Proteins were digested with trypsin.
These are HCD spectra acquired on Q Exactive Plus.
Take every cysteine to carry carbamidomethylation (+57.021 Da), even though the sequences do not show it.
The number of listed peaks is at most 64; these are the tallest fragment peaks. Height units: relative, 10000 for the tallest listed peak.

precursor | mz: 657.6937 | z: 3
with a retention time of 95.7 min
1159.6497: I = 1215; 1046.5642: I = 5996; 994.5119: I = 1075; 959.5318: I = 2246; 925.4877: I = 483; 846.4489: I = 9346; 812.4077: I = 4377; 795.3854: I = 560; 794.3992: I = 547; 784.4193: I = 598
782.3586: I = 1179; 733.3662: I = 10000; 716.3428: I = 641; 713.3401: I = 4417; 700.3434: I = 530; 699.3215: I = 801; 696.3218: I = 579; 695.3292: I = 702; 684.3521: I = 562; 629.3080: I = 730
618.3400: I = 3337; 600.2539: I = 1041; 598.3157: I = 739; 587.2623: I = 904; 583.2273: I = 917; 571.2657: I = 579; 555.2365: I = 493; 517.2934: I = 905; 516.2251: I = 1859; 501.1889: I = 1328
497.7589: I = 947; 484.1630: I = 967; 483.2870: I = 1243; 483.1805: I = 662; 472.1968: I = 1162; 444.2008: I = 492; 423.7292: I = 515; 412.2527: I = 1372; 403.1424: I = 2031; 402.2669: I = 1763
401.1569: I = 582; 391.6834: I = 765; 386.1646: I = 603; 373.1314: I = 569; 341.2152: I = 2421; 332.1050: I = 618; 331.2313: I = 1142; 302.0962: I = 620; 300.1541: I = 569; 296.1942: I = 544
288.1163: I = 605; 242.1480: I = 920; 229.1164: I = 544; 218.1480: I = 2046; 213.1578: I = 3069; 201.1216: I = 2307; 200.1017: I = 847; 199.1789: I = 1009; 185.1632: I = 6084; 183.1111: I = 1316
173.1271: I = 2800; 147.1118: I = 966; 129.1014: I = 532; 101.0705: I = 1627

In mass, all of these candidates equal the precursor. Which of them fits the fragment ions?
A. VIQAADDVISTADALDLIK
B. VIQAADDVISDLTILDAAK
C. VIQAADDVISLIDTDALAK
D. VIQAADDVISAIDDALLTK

C fits best. Matched ions (b and y): 12 for A, 14 for B, 20 for C and 12 for D.

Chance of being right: 99%
Annotated peaks: 733.3662 is y7, 846.4489 is y8, 185.1632 is a2, 1046.5642 is y10, 713.3401 is b7, 812.4077 is b8, 618.3400 is y6, 213.1578 is b2, 341.2152 is b3, 201.1216 is y2-NH3, 959.5318 is y9, 218.1480 is y2, 403.1424 is internal DTDA, 402.2669 is y4, 101.0705 is imm. Q, 412.2527 is b4, 483.2870 is b5, 1159.6497 is y11, 331.2313 is y3, 994.5119 is b10-H2O, 147.1118 is y1, 242.1480 is internal IQ, 517.2934 is y5, 200.1017 is internal QA, 598.3157 is b6, 695.3292 is b7-H2O, 716.3428 is y7-NH3, 302.0962 is internal ADD, 332.1050 is internal DTD, 288.1163 is internal TDA, 386.1646 is internal QAAD, 300.1541 is internal DAL, 373.1314 is internal AADD, 795.3854 is b8-NH3, 794.3992 is b8-H2O, 229.1164 is internal ID, 129.1014 is y1-H2O, 423.7292 is y8++, 925.4877 is b9